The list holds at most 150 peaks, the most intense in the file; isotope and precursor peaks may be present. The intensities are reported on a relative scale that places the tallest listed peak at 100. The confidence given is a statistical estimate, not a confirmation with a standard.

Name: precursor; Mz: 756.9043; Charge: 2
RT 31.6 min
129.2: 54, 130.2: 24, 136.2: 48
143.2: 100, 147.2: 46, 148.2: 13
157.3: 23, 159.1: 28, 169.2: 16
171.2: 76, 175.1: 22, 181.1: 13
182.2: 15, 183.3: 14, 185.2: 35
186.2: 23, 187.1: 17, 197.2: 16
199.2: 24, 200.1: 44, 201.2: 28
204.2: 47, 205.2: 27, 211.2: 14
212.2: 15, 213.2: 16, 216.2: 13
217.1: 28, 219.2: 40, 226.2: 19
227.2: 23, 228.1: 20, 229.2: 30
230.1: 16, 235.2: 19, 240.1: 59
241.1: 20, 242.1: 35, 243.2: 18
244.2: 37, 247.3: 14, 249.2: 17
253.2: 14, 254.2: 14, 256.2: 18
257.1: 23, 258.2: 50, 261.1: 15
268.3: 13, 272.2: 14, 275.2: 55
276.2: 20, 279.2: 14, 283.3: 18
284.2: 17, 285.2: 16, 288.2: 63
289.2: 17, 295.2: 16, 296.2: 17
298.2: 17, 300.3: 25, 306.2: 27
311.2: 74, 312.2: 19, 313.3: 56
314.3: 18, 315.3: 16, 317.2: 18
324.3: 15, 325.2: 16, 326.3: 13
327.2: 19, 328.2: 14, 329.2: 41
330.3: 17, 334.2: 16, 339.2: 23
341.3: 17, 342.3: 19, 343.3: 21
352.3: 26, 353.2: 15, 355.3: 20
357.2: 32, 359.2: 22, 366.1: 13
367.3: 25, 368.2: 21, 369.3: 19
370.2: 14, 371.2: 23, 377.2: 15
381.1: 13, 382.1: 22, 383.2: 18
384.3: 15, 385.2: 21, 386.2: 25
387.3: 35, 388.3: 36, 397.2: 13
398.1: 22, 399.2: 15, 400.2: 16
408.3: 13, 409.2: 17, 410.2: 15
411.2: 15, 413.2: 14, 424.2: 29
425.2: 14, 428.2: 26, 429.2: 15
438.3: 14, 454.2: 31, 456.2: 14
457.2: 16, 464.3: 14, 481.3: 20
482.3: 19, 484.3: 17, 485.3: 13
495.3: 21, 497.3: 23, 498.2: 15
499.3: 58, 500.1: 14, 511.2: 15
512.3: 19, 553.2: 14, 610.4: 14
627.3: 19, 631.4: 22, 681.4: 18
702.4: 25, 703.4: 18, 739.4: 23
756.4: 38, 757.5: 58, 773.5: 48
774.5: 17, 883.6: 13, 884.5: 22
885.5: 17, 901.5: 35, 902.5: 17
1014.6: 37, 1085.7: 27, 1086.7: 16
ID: AVEQALQAANELAGK, very strong, 99%
Precursor error: -0.2 ppm | Bonds covered: 12 of 14 | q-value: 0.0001 | Protein: Pyruvate dehydrogenase E1 component subunit beta (PDHB, A0A7M6UMZ6) | Measured neutral mass: 1511.794 Da
Peak identities: 147.2 [y1 +K] | 204.2 [y2 +G] | 275.2 [y3 +A] | 388.3 [y4 +L] | 631.4 [y6 +NE] | 702.4 [y7 +A] | 773.5 [y8 +A] | 387.3 [y8++] | 901.5 [y9 +Q] | 1014.6 [y10 +L] | 1085.7 [y11 +A] | 171.2 [b2 +AV] | 300.3 [b3 +E] | 428.2 [b4 +Q] | 499.3 [b5 +A] | 411.2 [b4-NH3] | 481.3 [b5-H2O] | 143.2 [a2] | 272.2 [a3] | 500.1 [b5 isotope] | 774.5 [y8 isotope] | 902.5 [y9 isotope] | 1086.7 [y11 isotope]

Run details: This one is from Apis mellifera. Recorded for this sample: material: hemocytes; extract: cell-surface tryptic shaving peptides. Enzyme used for proteolysis: trypsin. Spectra were acquired by HCD fragmentation; the instrument was Orbitrap Exploris 240. Expect fragment mass errors of up to 0.5 m/z.